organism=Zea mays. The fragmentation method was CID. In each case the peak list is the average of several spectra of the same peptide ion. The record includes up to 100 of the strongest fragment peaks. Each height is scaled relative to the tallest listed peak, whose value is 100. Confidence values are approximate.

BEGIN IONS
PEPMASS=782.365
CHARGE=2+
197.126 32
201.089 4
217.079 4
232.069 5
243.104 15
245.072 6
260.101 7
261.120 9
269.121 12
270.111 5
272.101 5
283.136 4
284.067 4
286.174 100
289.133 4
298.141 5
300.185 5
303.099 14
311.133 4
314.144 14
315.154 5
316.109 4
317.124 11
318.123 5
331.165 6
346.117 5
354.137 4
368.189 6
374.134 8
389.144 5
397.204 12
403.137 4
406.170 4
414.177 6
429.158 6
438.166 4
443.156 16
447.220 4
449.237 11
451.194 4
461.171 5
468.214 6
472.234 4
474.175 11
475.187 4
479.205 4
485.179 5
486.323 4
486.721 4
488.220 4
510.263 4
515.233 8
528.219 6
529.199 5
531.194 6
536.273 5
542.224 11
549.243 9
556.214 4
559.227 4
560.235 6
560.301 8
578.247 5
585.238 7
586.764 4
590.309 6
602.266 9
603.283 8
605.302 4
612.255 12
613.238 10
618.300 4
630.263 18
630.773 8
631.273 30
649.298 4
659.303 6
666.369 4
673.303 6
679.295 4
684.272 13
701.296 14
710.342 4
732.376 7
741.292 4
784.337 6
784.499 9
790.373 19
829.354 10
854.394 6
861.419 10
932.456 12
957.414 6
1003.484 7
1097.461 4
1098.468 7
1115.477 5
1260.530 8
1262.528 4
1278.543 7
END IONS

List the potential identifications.
GANAC(cam)GVAQQASYPVA
Confidence: confident, 99%
Lower-ranked matches: -

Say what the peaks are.
- 286.17: y3
- 449.24: y4
- 536.27: y5
- 243.10: b3
- 314.14: b4
- 474.18: b5
- 531.19: b6
- 630.26: b7
- 701.30: b8
- 829.35: b9
- 957.41: b10
- 1115.48: b12
- 1278.54: b13
- 612.26: b7-H2O
- 613.24: b7-NH3
- 684.27: b8-NH3
- 1097.46: b12-H2O
- 1098.47: b12-NH3
- 1260.53: b13-H2O
- 602.27: a7
- 673.30: a8
- 317.12: internal C(cam)GV
- 346.12: internal NAC(cam)
- 403.14: internal NAC(cam)G
- 447.22: internal SYPV